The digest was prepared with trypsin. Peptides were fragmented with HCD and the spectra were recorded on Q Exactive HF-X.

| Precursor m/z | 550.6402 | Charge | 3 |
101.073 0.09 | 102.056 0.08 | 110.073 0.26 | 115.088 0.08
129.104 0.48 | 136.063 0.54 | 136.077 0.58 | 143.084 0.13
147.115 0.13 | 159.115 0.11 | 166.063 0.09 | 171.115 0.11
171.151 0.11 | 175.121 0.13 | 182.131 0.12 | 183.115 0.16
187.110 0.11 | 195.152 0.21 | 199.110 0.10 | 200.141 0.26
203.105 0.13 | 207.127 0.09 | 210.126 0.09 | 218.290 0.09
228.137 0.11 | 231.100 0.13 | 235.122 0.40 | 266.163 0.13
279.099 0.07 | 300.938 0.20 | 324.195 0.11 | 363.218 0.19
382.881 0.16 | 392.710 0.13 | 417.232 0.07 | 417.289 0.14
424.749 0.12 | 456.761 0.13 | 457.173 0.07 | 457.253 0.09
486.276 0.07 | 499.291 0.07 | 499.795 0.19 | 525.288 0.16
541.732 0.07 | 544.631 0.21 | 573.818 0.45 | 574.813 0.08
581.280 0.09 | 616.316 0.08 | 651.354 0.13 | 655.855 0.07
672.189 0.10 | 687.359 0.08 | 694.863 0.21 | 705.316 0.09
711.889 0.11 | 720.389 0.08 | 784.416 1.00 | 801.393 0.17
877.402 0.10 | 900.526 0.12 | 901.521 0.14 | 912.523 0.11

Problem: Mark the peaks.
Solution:
  175.121 y1 +R
  616.316 y5
  687.359 y6 +A
  784.416 y7 +P
  392.710 y7^2
  912.523 y8 +K
  456.761 y8^2
  525.288 y9^2 +H
  573.818 y10^2 +P
  711.889 y12^2 +IY
  228.137 b2 +QV
  574.813 b10^2
  210.126 b2-H2O
  324.195 b3-NH3
  486.276 b4-H2O
  720.389 b6-H2O
  424.749 b7-H2O^2
  101.073 a1
  200.141 a2
  544.631 p-H2O^3
  207.127 internal-PH-CO
  235.122 internal-PH
  266.163 internal-HK
  363.218 internal-PHK
  110.073 imm. H
  136.077 imm. Y

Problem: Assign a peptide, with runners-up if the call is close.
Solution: QVIYPHKPANAQQR
Reliability: confident

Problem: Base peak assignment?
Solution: mz=784.416; ion=y7; description=the last 7 residues (PANAQQR), charge 1+

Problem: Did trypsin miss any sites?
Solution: No, none.

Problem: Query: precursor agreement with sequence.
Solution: m/z (calc) = 550.6339; error = +11.5 ppm.

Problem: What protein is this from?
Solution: RNA-binding transcriptional accessory protein (KII88_06295, A0AB35FZN1, Leuconostoc gelidum), residues 356 to 369 (shared; other genes: 1).